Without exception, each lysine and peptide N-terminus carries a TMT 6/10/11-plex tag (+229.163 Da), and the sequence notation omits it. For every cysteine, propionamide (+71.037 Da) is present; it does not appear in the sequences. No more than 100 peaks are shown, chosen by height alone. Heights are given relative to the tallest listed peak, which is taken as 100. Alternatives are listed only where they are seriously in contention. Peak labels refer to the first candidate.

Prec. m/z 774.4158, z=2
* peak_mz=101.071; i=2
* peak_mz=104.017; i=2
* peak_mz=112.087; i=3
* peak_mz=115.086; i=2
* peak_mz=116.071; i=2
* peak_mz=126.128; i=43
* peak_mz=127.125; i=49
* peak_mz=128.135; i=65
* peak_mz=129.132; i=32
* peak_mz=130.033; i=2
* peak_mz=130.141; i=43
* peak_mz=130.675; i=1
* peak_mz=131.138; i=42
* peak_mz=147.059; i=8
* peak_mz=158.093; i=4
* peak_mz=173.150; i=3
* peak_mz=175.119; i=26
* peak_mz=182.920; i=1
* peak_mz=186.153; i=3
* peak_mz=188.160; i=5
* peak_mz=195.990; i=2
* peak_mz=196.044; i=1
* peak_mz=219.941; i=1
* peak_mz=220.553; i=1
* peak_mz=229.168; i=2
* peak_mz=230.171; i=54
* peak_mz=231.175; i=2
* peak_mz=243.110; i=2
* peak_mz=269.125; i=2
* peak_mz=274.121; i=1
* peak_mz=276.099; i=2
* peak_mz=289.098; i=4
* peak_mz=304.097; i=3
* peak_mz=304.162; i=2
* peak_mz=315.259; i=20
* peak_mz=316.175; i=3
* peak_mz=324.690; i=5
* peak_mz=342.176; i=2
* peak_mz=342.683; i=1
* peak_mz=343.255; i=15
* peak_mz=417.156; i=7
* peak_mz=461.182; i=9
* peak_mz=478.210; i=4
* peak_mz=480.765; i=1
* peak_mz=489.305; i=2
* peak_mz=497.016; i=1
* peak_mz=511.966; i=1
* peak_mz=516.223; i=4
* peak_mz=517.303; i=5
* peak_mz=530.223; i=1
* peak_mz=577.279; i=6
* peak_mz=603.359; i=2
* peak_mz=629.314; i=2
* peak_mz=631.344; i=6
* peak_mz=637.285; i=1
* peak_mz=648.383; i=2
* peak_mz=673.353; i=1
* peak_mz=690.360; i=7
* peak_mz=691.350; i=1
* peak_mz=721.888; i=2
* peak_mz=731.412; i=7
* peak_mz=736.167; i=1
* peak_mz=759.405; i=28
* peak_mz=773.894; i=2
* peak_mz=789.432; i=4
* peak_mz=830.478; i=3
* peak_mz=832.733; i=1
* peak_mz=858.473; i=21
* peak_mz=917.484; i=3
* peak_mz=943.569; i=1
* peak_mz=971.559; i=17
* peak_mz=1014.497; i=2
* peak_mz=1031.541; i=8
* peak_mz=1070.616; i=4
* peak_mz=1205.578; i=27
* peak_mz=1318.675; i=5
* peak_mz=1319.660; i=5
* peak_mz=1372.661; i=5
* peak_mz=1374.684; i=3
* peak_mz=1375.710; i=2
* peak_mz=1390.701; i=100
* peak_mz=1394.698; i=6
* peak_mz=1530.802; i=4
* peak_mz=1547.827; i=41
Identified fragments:
mz,ion
128.14,tag reporter
230.17,whole tag
127.13,tag reporter
130.14,tag reporter
126.13,tag reporter
131.14,tag reporter
1547.83,p
129.13,tag reporter
759.41,b4
1205.58,y9
175.12,y1
858.47,b5
315.26,a1
971.56,b6
343.26,b1
461.18,y3-NH3
1031.54,y8
690.36,y5
731.41,a4
417.16,CNQ internal
631.34,b3
577.28,y4
517.30,b2
1070.62,b7
789.43,y6
478.21,y3
158.09,y1-NH3
516.22,CNQV internal
289.10,CN internal
917.48,y7
830.48,a5
112.09,R-NH3 immonium
304.10,CE internal
304.16,y2
231.18,whole tag M+1
276.10,CE-CO internal
1014.50,y8-NH3
489.31,a2
243.11,NQ internal
101.07,Q immonium
342.18,NQV internal
943.57,a6
274.12,VC internal
Leading candidate: ICNQVLVCER - secure
Monoisotopic mass: 1546.8163 Da
Error: +0.5 ppm
Intensity explained: 76%
Bonds covered: 9 of 9
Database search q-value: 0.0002
Protein: Succinate--CoA ligase [ADP-forming] subunit beta, mitochondrial (Sucla2, Q9Z2I9)
Protein's organism: Mus musculus

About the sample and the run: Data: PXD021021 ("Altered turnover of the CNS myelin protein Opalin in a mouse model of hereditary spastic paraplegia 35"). The biological source of the sample is Mus musculus. Experimental condition: material: brain myelin; mixed conditions: wild type and FA2H knockout at 6, 13 and 17 months. Digestion of the proteins employed trypsin. The instrument used was LTQ Orbitrap Velos. The peak lists were processed by MaxQuant, which moves fragments of known charge to their 1+ m/z.